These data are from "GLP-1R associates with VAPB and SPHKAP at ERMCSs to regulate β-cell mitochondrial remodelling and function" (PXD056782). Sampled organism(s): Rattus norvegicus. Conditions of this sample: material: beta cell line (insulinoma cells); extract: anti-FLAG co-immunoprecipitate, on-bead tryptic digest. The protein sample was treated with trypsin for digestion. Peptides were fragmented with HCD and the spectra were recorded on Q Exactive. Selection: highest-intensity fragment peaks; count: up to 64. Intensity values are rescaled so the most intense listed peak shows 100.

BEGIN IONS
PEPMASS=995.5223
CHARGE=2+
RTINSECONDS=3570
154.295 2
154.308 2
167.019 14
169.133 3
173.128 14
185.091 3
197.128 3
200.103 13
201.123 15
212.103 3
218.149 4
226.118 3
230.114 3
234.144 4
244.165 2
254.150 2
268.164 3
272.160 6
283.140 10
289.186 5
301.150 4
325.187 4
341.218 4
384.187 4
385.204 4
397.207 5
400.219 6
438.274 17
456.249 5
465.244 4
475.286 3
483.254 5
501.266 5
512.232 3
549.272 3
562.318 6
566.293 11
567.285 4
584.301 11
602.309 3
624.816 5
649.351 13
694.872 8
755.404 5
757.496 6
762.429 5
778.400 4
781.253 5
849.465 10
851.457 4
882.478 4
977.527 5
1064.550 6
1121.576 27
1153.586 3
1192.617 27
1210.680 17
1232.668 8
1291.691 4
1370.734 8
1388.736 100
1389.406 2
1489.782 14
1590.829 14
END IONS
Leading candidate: SIAQTTPVAGSQSLSSGTVAK
Certainty: secure, 99%
Could also be: n/a
Formula: C83H144N24O32
Monoisotopic mass: 1989.0378 Da
Bond coverage: 16 of 20
Observed mass: 1989.030 Da
Order not shown by the fragments: S1-I2, G17-V19, A20-K21
Marked peaks:
- 218.149: y2+
- 475.286: y5+
- 562.318: y6+
- 649.351: y7+
- 762.429: y8+
- 849.465: y9+
- 977.527: y10+
- 1064.550: y11+
- 1121.576: y12+
- 1192.617: y13+
- 1291.691: y14+
- 1388.736: y15+
- 694.872: y15++
- 1489.782: y16+
- 1590.829: y17+
- 201.123: b2+
- 272.160: b3+
- 400.219: b4+
- 501.266: b5+
- 602.309: b6+
- 1370.734: y15-H2O+
- 254.150: b3-H2O+
- 483.254: b5-H2O+
- 584.301: b6-H2O+
- 851.457: b9-H2O+
- 173.128: a2+
- 244.165: a3+
- 169.133: int(PV-CO)
- 197.128: int(PV)
- 200.103: int(AQ)
- 212.103: int(QT-H2O)
- 230.114: int(QT)
- 268.164: int(PVA)
- 283.140: int(AQT-H2O)
- 301.150: int(AQT)
- 325.187: int(PVAG)